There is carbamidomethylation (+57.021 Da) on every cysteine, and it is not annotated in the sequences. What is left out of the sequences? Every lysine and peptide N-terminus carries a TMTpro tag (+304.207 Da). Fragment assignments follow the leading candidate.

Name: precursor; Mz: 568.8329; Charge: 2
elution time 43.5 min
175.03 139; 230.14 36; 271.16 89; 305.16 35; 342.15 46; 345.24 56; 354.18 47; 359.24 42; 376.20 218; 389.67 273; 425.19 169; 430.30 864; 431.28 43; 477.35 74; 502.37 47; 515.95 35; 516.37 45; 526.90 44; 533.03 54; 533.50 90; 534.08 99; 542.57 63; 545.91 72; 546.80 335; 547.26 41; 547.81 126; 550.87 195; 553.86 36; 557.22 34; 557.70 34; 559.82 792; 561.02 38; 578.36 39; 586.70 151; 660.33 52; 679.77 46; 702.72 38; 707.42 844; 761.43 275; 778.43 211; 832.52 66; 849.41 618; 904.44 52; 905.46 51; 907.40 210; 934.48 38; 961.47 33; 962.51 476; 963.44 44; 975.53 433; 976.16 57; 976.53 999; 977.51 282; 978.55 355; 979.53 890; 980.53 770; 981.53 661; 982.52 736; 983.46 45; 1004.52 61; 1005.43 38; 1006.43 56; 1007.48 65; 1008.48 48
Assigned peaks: {"y1": 175.03, "y3": 359.24, "y4": 430.30, "y6": 660.33, "y7": 761.43, "b1": 376.20, "b2": 477.35, "b3": 578.36, "b4": 707.42, "b5": 778.43, "b6": 849.41, "b7": 962.51, "y3-NH3": 342.15, "y2-NH3 or y5-H2O++": 271.16, "parent-H2O++": 559.82, "y4 isotope": 431.28, "b7 isotope": 963.44}
Best candidate: ATTEAALR (0.99)
Bond coverage: 7 of 7
From protein: Transcriptional regulator, TetR family (KY5_0881c, A0A291Q2F0)
Position in protein: 147-154
Precursor neutral mass: 1135.651 Da

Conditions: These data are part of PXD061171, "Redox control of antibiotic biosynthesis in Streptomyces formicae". The specimen is from Streptomyces formicae. Digestion protease: trypsin. The instrument in this experiment was Orbitrap Eclipse; ions were fragmented by CID. The fragment scans are low resolution (about ±0.5 m/z).